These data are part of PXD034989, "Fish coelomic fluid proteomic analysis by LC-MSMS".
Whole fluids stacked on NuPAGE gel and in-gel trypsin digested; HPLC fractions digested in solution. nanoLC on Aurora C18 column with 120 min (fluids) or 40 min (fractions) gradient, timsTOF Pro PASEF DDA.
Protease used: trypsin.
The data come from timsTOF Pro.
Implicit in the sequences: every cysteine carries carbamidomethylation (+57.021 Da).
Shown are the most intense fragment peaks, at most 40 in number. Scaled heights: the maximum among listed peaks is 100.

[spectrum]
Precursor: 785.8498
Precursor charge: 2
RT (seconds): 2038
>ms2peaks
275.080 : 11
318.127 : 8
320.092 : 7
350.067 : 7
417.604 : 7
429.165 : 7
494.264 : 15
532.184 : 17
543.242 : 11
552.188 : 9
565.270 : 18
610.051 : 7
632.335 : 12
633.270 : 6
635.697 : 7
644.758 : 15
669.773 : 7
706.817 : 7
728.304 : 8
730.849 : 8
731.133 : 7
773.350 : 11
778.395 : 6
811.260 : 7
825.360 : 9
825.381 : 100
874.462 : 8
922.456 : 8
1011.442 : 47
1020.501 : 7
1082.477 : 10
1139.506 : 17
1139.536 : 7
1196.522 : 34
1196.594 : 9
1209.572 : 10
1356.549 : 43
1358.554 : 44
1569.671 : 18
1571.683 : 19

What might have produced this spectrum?
TICGGAGEPYGEMTK 0.99

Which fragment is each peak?
275.080  internal CGG
565.270  y5
669.773  y13-18(2+)
728.304  b8-18
825.360  b9-18
825.381  y7
1011.442  y9
1082.477  y10
1139.506  y11
1196.522  y12
1356.549  y13

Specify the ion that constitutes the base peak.
The peak at m/z 825.381 is the ion y7, which here means the last 7 residues (PYGEMTK), charge 1+.

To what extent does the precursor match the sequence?
The m/z calculates to 785.8474, so the error is +3.0 ppm.